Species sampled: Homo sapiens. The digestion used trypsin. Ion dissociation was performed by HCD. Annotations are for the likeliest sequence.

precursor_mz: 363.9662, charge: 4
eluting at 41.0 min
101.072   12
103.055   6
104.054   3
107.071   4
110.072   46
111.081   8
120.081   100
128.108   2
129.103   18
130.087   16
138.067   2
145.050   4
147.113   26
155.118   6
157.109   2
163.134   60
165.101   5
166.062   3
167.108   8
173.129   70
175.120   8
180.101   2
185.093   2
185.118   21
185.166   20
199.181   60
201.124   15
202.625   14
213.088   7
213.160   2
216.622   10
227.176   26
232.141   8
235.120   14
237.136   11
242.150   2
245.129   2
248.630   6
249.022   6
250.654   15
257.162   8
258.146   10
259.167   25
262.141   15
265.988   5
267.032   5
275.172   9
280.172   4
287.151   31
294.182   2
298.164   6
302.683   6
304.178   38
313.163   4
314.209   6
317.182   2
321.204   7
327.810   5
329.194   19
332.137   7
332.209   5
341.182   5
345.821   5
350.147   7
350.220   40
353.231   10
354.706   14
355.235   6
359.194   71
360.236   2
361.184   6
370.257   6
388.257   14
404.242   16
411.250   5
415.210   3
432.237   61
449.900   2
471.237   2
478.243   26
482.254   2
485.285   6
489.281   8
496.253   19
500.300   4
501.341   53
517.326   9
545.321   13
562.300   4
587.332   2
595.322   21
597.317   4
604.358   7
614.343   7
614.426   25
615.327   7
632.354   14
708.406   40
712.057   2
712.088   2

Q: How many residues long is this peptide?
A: Residues: 12.

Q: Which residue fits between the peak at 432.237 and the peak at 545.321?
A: They sit 113.084 apart, and that matches leucine or isoleucine (L/I) (residue mass 113.084).

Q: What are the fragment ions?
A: 147.113 y1, 262.141 y2, 359.194 y3, 180.101 y3^2+, 496.253 y4, 248.630 y4^2+, 595.322 y5, 298.164 y5^2+, 708.406 y6, 354.706 y6^2+, 411.250 y7^2+, 304.178 b2, 432.237 b3, 216.622 b3^2+, 545.321 b4, 632.354 b5, 129.103 y1-18, 130.087 y1-17, 341.182 y3-18, 478.243 y4-18, 287.151 b2-17, 415.210 b3-17, 614.343 b5-18, 615.327 b5-17, 404.242 a3, 517.326 a4, 604.358 a5, 173.129 internal LS-28, 185.093 internal PD-28, 185.166 internal LV-28, 199.181 internal IL-28, 201.124 internal LS, 213.088 internal PD, 213.160 internal LV, 227.176 internal IL, 235.120 internal HP, 237.136 internal VH, 242.150 internal QL, 314.209 internal LSI, 350.147 internal HPD, 350.220 internal LVH, 485.285 internal RQLS, 101.072 Imm-Q, 110.072 Imm-H, 120.081 Imm-F

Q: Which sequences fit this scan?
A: FRQLSILVHPDK
Confidence: 0.99
Other possibilities: n/a